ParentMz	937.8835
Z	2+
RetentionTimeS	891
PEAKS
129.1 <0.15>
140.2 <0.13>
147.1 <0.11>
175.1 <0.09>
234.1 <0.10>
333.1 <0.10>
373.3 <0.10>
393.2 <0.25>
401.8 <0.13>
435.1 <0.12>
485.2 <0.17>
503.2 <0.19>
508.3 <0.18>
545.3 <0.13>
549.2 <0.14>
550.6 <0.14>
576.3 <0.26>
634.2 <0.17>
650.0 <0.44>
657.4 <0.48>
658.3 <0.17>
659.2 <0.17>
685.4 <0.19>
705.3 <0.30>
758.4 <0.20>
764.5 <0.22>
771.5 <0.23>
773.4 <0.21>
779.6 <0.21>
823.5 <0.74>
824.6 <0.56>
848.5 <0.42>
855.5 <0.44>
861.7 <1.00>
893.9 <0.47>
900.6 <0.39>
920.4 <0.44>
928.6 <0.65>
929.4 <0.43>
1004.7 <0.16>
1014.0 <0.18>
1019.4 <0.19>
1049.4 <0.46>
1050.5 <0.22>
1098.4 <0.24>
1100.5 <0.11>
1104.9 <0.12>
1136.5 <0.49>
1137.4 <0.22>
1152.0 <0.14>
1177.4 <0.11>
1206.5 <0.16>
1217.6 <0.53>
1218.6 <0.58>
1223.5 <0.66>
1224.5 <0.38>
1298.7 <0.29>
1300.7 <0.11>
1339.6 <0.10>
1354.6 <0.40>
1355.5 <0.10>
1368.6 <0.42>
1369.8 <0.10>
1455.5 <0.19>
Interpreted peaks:
y1-H2O 129.1
y1 147.1
y2 234.1
b4 333.1
y4 435.1
b6-H2O 503.2
y5 549.2
b7-H2O 634.2
y7 764.5
precursor-H2O^2 928.6
y11 1049.4
y11 iso1 1050.5
y12 1136.5
y12 iso1 1137.4
y13-NH3 1206.5
y13 1223.5
y13 iso1 1224.5
y14 1354.6
y14 iso1 1355.5
y15 1455.5
Candidate sequences:
1. MSGGSTMSSGGGNTNNSNSK: almost certain, 99%
Modifications: none
Calculated mass: 1873.7531 Da
Matched intensity: 29%
Bond coverage: 11 of 19
Taxon: Mus musculus
Neutral mass: 1873.752 Da

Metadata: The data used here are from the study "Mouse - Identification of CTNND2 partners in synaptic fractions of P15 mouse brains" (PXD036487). The analysed material came from Mus musculus. The study seeks binding partners of the synaptic protein CTNND2 (delta-catenin) in developing synapses. Synaptic membrane fractions from postnatal day 15 mouse brains were immunoprecipitated with an anti-CTNND2 antibody or control rabbit IgG, and the bound proteins were identified by LC-MS/MS. Proteolysis was carried out with trypsin. Spectra were acquired by HCD fragmentation; the instrument was Orbitrap Fusion. Low-resolution MS/MS; allow 0.5 m/z on fragment masses.